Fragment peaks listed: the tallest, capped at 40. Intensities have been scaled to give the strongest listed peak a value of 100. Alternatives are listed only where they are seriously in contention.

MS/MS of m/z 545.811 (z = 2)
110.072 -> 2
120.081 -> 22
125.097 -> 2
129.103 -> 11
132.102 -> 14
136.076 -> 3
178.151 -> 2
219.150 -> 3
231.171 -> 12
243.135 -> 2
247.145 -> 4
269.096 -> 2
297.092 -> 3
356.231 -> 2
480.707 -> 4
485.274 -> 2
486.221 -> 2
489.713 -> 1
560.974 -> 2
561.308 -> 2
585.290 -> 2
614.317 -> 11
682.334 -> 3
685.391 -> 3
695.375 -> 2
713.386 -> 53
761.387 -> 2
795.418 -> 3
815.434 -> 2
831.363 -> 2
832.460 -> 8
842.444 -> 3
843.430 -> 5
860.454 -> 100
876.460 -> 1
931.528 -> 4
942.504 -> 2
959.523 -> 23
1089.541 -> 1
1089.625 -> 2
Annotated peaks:
mz,ion
132.10,y1
231.17,y2
356.23,b3
485.27,b4
614.32,b5
713.39,b6
860.45,b7
959.52,b8
695.38,b6-H2O
842.44,b7-H2O
843.43,b7-NH3
942.50,b8-NH3
685.39,a6
832.46,a7
931.53,a8
219.15,int. VF-CO
243.14,int. IE
247.15,int. VF
486.22,int. NIEE
120.08,imm(F)
Candidate: KNIEEVFVL (very high)
Modified residues: none
Formula: C51H83N11O15
Explained intensity: 84%
Cleavages seen: 6 of 8
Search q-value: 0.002
Protein match: Ras-related protein Rab-19 (RAB19, A4D1S5)
Protein's organism: Homo sapiens
Neutral mass: 1089.607 Da

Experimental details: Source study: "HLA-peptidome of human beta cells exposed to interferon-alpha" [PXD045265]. Organism: Homo sapiens. Experimental condition: strain: ECN90 beta-cell line; material: pancreatic beta cells; treatment: interferon-alpha; fraction: even HPLC fractions pool. Digestion: none; peptides measured without protease treatment. Spectra were acquired on Q Exactive HF.